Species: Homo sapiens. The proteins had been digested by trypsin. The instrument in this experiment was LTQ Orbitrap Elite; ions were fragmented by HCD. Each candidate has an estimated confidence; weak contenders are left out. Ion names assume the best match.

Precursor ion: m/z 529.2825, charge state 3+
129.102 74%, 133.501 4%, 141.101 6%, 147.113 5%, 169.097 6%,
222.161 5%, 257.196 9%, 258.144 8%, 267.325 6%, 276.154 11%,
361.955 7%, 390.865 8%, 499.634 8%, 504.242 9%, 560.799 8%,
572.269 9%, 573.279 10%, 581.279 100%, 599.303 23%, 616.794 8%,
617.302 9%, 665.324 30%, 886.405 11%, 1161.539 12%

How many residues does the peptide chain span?
15 amino acid residues.

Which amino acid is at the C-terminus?
K, that is, lysine.

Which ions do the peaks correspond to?
| m/z | ion |
|---|---|
| 147.113 | y1 +K |
| 276.154 | y2 +E |
| 599.303 | y5 +PPE |
| 504.242 | y9(2+) |
| 1161.539 | y11 +PG |
| 581.279 | y11(2+) |
| 616.794 | y12(2+) +A |
| 665.324 | y13(2+) +P |
| 257.196 | b2 +KK |
| 129.102 | b2(2+) |
| 258.144 | y2-H2O |
| 572.269 | y11-H2O(2+) |
| 141.101 | int. PA-CO |
| 169.097 | int. PA |

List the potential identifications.
1. KKPAPGPHSSPPEEK (confidence 0.99)

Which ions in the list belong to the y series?
y1, y2, y5, y9, y11, y12 and y13.

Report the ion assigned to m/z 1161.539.
The peak at m/z 1161.539 is y11: the last 11 residues (PGPHSSPPEEK), charge 1+.

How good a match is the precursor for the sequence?
A theoretical m/z of 529.2826 puts the error at -0.2 ppm.

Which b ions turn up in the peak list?
b2.